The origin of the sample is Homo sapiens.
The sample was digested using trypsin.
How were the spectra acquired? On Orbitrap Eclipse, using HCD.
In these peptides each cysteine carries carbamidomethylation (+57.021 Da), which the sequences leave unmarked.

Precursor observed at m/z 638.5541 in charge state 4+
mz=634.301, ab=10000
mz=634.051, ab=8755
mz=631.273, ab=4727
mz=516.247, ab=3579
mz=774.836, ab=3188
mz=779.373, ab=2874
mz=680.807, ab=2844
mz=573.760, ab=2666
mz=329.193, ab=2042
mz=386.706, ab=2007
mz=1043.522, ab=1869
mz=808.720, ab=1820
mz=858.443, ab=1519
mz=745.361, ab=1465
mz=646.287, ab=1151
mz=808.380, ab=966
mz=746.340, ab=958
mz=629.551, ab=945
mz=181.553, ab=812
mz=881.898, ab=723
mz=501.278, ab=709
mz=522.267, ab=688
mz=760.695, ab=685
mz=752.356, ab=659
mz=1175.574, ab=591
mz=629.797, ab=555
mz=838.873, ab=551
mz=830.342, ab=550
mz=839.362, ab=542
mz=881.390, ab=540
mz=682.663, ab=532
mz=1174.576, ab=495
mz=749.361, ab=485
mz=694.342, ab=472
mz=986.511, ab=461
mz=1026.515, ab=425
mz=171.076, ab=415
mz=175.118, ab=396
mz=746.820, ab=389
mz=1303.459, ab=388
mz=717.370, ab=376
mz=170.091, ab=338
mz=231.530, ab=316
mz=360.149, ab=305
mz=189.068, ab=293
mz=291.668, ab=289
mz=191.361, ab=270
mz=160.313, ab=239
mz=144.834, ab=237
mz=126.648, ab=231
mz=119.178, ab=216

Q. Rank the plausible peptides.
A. QSGSFRVLQGMVDDGSDDRPAGTR [99%]

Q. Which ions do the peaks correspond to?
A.
634.30  precursor-NH3++++
634.05  precursor-H2O++++
631.27  y12++
516.25  y10++
774.84  y15++
779.37  y22+++
680.81  y13++
573.76  y11++
329.19  y6++
386.71  y7++
1043.52  b10-NH3
808.72  y23+++ isotope
858.44  b8-NH3
745.36  b7-NH3
646.29  b6-NH3
808.38  y23+++
881.90  b17-H2O++ isotope
501.28  y5
522.27  b10-NH3++
1175.57  b11-NH3 isotope
838.87  y16++
881.39  b17-H2O++
1174.58  b11-NH3
694.34  b13-H2O++
986.51  b9-NH3
175.12  y1
360.15  b4
189.07  internal GM

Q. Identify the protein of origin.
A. PDZ and LIM domain protein 3 (PDLIM3, Q53GG5), residues 249 to 272.